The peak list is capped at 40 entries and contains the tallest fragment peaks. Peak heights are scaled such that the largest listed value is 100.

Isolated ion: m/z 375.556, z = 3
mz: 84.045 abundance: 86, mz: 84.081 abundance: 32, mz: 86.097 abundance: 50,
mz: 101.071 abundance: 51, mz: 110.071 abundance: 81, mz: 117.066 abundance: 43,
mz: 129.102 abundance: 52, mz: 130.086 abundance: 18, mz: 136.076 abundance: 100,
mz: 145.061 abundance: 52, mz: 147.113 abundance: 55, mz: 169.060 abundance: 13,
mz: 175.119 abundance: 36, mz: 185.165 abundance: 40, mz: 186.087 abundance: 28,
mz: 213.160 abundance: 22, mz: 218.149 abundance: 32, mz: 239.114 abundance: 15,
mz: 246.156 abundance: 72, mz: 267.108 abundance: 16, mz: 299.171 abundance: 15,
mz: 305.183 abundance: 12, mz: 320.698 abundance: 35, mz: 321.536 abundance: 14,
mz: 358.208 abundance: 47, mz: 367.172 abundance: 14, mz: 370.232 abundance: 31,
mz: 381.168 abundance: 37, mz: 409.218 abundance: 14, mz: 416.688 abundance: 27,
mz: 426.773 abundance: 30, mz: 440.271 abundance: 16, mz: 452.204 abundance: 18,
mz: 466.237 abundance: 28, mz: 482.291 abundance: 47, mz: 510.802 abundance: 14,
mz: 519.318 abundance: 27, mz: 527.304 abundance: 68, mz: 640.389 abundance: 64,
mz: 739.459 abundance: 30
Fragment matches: immonium Q-NH3 84.05, immonium K-NH3 84.08, immonium L/I 86.10, immonium Q 101.07, immonium H 110.07, a2 117.07, y1-H2O 129.10, y1-NH3 130.09, b2 145.06, y1 147.11, int LV-CO 185.17, int GQ 186.09, int LV 213.16, int GQL 299.17, y5++ 320.70, y6++ 370.23, y7++ 426.77, y3 440.27, y8-NH3++ 482.29, y9-NH3++ 510.80, y9++ 519.32, y4 527.30, y5 640.39, y6 739.46
Call: SGQLVLSHRK (0.99)
Mods: none; Elemental formula: C48H85N17O14; Intensity explained: 67%; Backbone bonds with an ion: 8 of 9; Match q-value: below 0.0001; Measured neutral mass: 1123.646 Da

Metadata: The sample analysed here came from Maribacter sp. MAR_2009_72. Recorded for this sample: strain: MAR_2009_72 (DSM 29384); material: cells; medium: HaHa_100V with 0.3 g/L casamino acids; treatment: galactose; dose: 2 g/L; time: harvest at OD600 0.25. Protease for the digest: trypsin. Fragmentation was carried out by HCD, with Q Exactive HF as the instrument.